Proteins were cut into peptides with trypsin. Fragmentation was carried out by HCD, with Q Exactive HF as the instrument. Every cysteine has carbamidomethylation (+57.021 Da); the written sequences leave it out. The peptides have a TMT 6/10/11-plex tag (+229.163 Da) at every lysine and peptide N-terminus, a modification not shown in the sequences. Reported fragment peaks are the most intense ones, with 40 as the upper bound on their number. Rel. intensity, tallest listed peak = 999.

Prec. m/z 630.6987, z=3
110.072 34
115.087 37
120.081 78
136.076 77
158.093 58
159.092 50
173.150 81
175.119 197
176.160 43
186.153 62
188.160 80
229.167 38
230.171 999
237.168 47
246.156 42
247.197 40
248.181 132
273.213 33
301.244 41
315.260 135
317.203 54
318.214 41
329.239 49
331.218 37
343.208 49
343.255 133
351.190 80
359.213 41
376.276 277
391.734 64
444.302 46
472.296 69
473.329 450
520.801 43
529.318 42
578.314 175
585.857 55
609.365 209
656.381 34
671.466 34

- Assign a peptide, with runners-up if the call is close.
  IEM[+15.9949]TLRDDVVPK
Conf.: 99%

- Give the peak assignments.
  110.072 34 ?
115.087 37 ?
120.081 78 ?
136.076 77 ?
158.093 58 ?
159.092 50 ?
173.150 81 ?
175.119 197 ?
176.160 43 ?
186.153 62 ?
188.160 80 ?
229.167 38 ?
230.171 999 tag ion
237.168 47 y2^2+
246.156 42 ?
247.197 40 ?
248.181 132 ?
273.213 33 ?
301.244 41 ?
315.260 135 a1
317.203 54 ?
318.214 41 ?
329.239 49 ?
331.218 37 ?
343.208 49 ?
343.255 133 b1
351.190 80 ?
359.213 41 ?
376.276 277 y1
391.734 64 ?
444.302 46 a2
472.296 69 b2
473.329 450 y2
520.801 43 y7-NH3^2+
529.318 42 y7^2+
578.314 175 ?
585.857 55 y8^2+
609.365 209 precursor-CH4SO^3+
656.381 34 b4-CH4SO
671.466 34 y4

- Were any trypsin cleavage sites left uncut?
  The number of missed sites is 1: after R6.

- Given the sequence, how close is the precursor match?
  Referenced to the computed m/z of 630.6972, the error is +2.4 ppm.